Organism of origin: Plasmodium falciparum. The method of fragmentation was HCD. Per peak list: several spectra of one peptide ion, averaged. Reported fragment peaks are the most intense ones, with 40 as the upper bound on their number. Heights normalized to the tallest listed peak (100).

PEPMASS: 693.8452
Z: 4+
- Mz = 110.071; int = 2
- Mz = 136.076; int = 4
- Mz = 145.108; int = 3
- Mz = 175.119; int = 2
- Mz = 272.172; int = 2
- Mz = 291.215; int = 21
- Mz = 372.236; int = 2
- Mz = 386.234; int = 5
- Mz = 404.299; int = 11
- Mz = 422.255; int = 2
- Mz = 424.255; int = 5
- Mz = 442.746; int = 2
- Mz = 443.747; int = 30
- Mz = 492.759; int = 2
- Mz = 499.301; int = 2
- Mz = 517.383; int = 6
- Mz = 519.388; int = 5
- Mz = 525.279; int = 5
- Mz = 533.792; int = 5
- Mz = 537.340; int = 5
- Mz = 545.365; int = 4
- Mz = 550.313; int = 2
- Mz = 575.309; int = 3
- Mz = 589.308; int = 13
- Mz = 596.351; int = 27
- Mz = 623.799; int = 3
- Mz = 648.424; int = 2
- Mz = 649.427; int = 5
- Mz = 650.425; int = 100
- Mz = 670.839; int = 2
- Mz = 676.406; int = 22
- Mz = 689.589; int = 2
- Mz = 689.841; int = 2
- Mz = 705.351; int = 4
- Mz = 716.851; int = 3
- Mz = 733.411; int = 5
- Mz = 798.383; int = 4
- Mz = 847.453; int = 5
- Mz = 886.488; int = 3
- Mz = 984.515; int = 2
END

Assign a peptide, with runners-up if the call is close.
(itraq4)-K(itraq4)QPEDYQYSVMMHNHPNLPR
Assignment confidence: 99%

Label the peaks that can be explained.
[(110.071, "imm H"), (136.076, "imm Y"), (145.108, "whole tag"), (175.119, "y1"), (272.172, "y2"), (386.234, "b4^2+"), (443.747, "b5^2+"), (492.759, "y8^2+"), (499.301, "y4"), (525.279, "b6^2+"), (545.365, "b2"), (589.308, "b7^2+"), (596.351, "y5"), (623.799, "y10^2+"), (670.839, "b8^2+"), (689.589, "precursor-NH3^4+"), (689.841, "precursor-NH3^4+ isotope"), (705.351, "b9-H2O^2+"), (716.851, "y12^2+"), (733.411, "y6"), (798.383, "y13^2+"), (847.453, "y7"), (886.488, "b5"), (984.515, "y8")]

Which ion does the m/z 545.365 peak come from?
The peak at m/z 545.365 is assigned to b2, which represents the first 2 residues (KQ), charge 1+.